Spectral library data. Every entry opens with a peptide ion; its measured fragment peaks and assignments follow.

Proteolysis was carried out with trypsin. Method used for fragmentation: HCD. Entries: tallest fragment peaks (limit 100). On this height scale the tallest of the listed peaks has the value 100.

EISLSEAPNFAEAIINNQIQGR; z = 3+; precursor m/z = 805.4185
101.071;10 imm(Q),
102.055;21 a1,
104.053;5,
110.071;21,
120.081;78 imm(F),
129.066;5,
129.102;11,
136.076;21,
141.066;6,
147.113;7,
157.134;8 internal AI-28,
164.094;8,
173.092;5 internal EA-28,
173.129;14 internal IS-28,
175.119;17 y1,
183.113;5 internal IS-18,
184.108;5 internal PN-28,
185.129;5 internal AI,
191.118;6 internal FA-28,
197.129;16,
199.181;6 internal II-28,
200.140;5 internal IN-28,
201.087;17 internal EA,
201.124;18 internal IS,
212.103;34 internal PN,
215.139;72 a2,
217.082;8 internal SE,
219.113;7 internal FA,
225.124;12 b2-18,
227.176;5 internal II,
227.279;6,
228.135;6 internal IN,
232.141;43 y2,
242.150;5 internal QI,
243.134;28 b2,
246.156;5,
251.150;5,
270.145;5 internal SLS-18,
283.140;6 internal APN,
288.119;12 internal SEA,
288.154;5 internal SLS,
294.145;14,
312.156;32 b3-18,
330.166;16 b3,
331.176;6,
358.092;5,
359.172;23 internal PNF,
360.199;34 y3,
379.234;5,
397.245;6,
399.188;5,
402.214;7,
407.231;7,
413.181;5,
425.241;13 b4-18,
430.209;19 internal APNF,
470.232;8,
473.284;27 y4,
512.273;8 b5-18,
531.258;6,
541.243;5,
544.766;9,
559.251;26 internal PNFAE,
580.286;7,
584.316;5 y5-17,
599.267;9,
601.343;17 y5,
623.304;7,
630.289;31 internal PNFAEA,
641.313;7 b6-18,
646.283;6,
659.327;5 b6,
701.326;7,
712.351;13 b7-18,
715.384;39 y6,
730.363;16 b7,
743.376;7,
812.404;17 y7-17,
829.429;100 y7,
840.398;12,
917.411;5,
925.488;18 y8-17,
941.456;15 b9,
942.515;100 y8,
953.484;10,
963.445;7,
970.504;5,
1038.571;7 y9-17,
1055.599;30 y9,
1070.508;5 b10-18,
1088.523;7 b10,
1109.606;5 y10-17,
1126.635;28 y10,
1238.655;5 y11-17,
1255.678;21 y11,
1326.711;13 y12,
1327.719;14 y12 iso1,
1359.645;5 b13,
1474.782;5,
1685.880;5
Assignment confidence: secure

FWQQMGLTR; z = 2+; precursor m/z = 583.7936
101.071;16 imm(Q),
104.053;5 imm(M),
104.582;3,
110.071;8,
120.081;50 imm(F),
129.066;3,
129.102;4,
130.065;5,
131.081;20,
132.080;14,
132.450;3,
136.076;10,
143.118;4,
146.093;5,
155.081;4,
157.134;4,
159.077;10,
159.092;32 imm(W),
170.060;11,
175.087;79,
175.119;20 y1,
185.129;4,
187.087;11,
187.144;4,
212.104;3,
227.278;27,
240.099;6,
259.140;5 y2-17,
276.167;7 y2,
279.781;3,
289.133;4,
298.119;9,
306.161;40 a2,
315.145;7 internal WQ,
324.334;3,
334.155;23 b2,
345.225;3,
408.212;7 y7-18^2,
428.160;5,
446.273;23 y4,
458.309;3,
462.210;5 b3,
493.232;4,
529.144;3,
560.286;4 y5-17,
569.258;3,
572.939;4,
577.313;31 y5,
586.369;9,
587.371;14,
685.435;6,
686.439;9,
687.366;6 y6-18,
688.347;9 y6-17,
705.371;49 y6,
705.444;5,
798.392;7,
799.383;4,
815.420;11 y7-18,
816.402;36 y7-17,
833.431;100 y7,
849.501;13,
868.406;5,
893.966;3,
950.422;3,
950.555;3,
981.484;3,
1006.566;4,
1007.573;14,
1008.564;4,
1019.508;8 y8
Assignment confidence: secure

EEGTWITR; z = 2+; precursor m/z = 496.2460
102.055;27 a1,
104.053;13,
110.071;48,
113.071;7,
120.081;21,
129.066;9,
129.102;19,
130.050;4,
130.065;4,
130.087;12,
131.082;40 internal GT-28,
136.076;19,
141.066;21 internal GT-18,
143.118;5,
147.113;17,
158.093;7 y1-17,
159.077;16 internal GT,
159.092;47 imm(W),
167.082;10,
169.097;4,
169.134;34,
175.119;49 y1,
183.113;5,
187.072;4 internal EG,
187.087;4,
187.144;7 internal IT-28,
189.070;10,
195.077;17,
197.093;4,
197.129;11 internal IT-18,
201.124;10,
213.087;19,
215.139;22 internal IT,
223.072;4,
227.140;9,
227.268;6,
227.283;6,
231.098;42 a2,
240.134;7,
241.082;34 b2-18,
254.150;15,
256.093;12,
259.093;7 b2,
259.140;15 y2-17,
260.140;6 internal TW-28,
268.129;21,
270.108;6,
272.176;6,
273.135;7,
276.167;74 y2,
279.656;16 y4-17^2,
282.146;11,
282.181;19,
288.136;6 internal TW,
288.169;6 y4^2,
296.124;7,
298.104;7 b3-18,
301.130;6,
308.197;7,
310.177;7,
325.187;6,
327.146;8,
341.183;4,
352.169;6,
353.147;9,
353.219;10,
355.162;5,
358.199;11 y6-18^2,
360.190;4,
363.129;4,
366.130;8,
369.176;15,
371.157;5,
381.140;14,
383.157;10,
389.251;98 y3,
397.170;14,
399.150;17 b4-18,
405.214;4,
461.247;4,
466.241;8,
468.246;6,
539.226;11,
541.205;4,
558.304;6 y4-17,
567.221;16,
575.331;100 y4,
595.285;7,
676.376;15 y5,
689.379;4,
703.363;12,
708.365;4,
715.388;15 y6-18,
719.372;4,
733.317;5,
733.400;96 y6,
795.401;45,
859.454;7,
862.444;10 y7,
894.468;14
Assignment confidence: secure

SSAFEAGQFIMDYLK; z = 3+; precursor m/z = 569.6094
101.071;14 imm(Q),
102.055;15 imm(E),
104.053;8 imm(M),
110.072;7,
120.081;100 imm(F),
129.066;14 internal AG,
129.102;13 y1-18,
130.065;4,
130.086;7 y1-17,
136.076;30 imm(Y),
143.118;3,
147.077;13 a2,
147.113;17 y1,
153.103;3,
157.061;9 b2-18,
158.093;3 internal GQ-28,
159.092;11,
169.134;4,
175.072;8 b2,
175.119;8,
183.077;3,
183.113;5,
186.087;9 internal GQ,
191.118;11 internal AF-28,
199.180;3,
200.139;20,
201.106;4,
201.123;3,
204.134;3,
213.087;3,
215.139;6,
217.137;5 internal IM-28,
219.113;8 internal AF,
219.149;5,
227.265;4,
227.280;14,
228.098;15 b3-18,
228.135;23,
231.113;4,
233.165;11 internal FI-28,
245.132;3 internal IM,
246.108;6 b3,
246.156;10,
247.075;8 internal MD,
249.123;6 internal FE-28,
249.160;4 internal YL-28,
251.103;3 internal DY-28,
257.125;5 internal AGQ,
260.197;9 y2,
261.160;6 internal FI,
277.119;10 internal FE,
277.155;3 internal YL,
279.097;4 internal DY,
286.139;4,
288.135;6,
297.132;4,
311.142;5,
316.129;2,
325.188;3,
341.218;4,
342.185;6,
348.156;9 internal AFE,
353.183;3,
359.172;3,
360.159;7 internal IMD,
368.156;3,
393.180;3 b4,
410.139;16 internal MDY,
419.193;3 internal AFEA,
423.261;13 y3,
456.228;9,
461.250;3,
469.739;5,
495.227;6,
504.209;5 b5-18,
507.227;4 internal FIMD,
522.219;8 b5,
531.288;7,
538.288;15 y4,
549.313;4,
575.246;4 b6-18,
593.259;4 b6,
664.341;4,
667.304;3,
669.328;48 y5,
678.321;3,
714.426;3,
758.415;5,
760.328;3 b8-18,
763.411;7,
779.347;3,
782.412;22 y6,
793.383;3,
797.367;4,
819.439;3,
929.480;18 y7,
938.470;18,
1051.549;3,
1185.598;4 y10,
1237.636;2
Assignment confidence: secure

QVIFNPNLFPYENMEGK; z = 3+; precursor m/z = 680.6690
101.071;7 a1,
102.055;4 imm(E),
104.053;6 imm(M),
110.071;27,
115.087;8,
120.081;100 imm(F),
129.102;12 y1-18,
130.086;6 y1-17,
136.076;28 imm(Y),
143.082;7,
143.118;4,
147.113;8 y1,
157.134;3,
159.092;5,
159.113;5,
167.082;7,
173.129;4,
175.119;13,
183.113;12,
183.149;7,
184.108;4 internal NP-28,
185.092;5,
185.165;4,
187.108;3 y2-17,
199.181;4,
200.140;14 a2,
201.124;10,
204.134;10 y2,
210.124;4 b2-18,
211.144;4,
212.103;30 internal NP,
215.140;4,
217.136;4,
221.093;4,
227.272;4,
228.135;11 b2,
233.129;13 internal PY-28,
233.166;4,
244.093;4 internal EN,
256.166;5,
261.124;8 internal PY,
262.118;5 internal FN,
280.129;3,
280.166;9,
282.181;4,
296.197;9,
315.167;4 y3-18,
323.209;3 b3-18,
324.192;6 b3-17,
325.187;9 internal PNL,
326.148;3 internal NPN,
333.177;5 y3,
341.218;8 b3,
375.203;8 internal IFN,
376.192;5,
384.706;15,
389.697;6,
390.166;7 internal PYE,
398.704;6,
407.157;5 internal YEN,
407.217;3,
416.762;4,
417.264;4,
427.234;3,
439.230;4 internal NPNL,
454.754;6,
464.218;5 y4,
484.214;18 y8^2,
488.288;4 b4,
504.211;8 internal PYEN,
557.309;4,
559.251;6,
569.271;3,
578.260;10 y5,
584.320;12 b5-18,
585.307;5 b5-17,
586.300;6,
602.331;23 b5,
635.250;5 internal PYENM,
672.360;3,
699.384;5 b6,
707.303;14 y6,
737.895;10,
738.398;24,
760.360;3,
764.290;6 internal PYENME,
795.418;5 b7-18,
796.406;4 b7-17,
806.927;8,
813.425;12 b7,
870.367;16 y7,
874.418;3,
908.500;3 b8-18,
909.485;5 b8-17,
926.512;4 b8,
938.448;5,
949.410;5 y8-18,
950.395;3 y8-17,
967.419;61 y8,
1114.486;10 y9
Assignment confidence: secure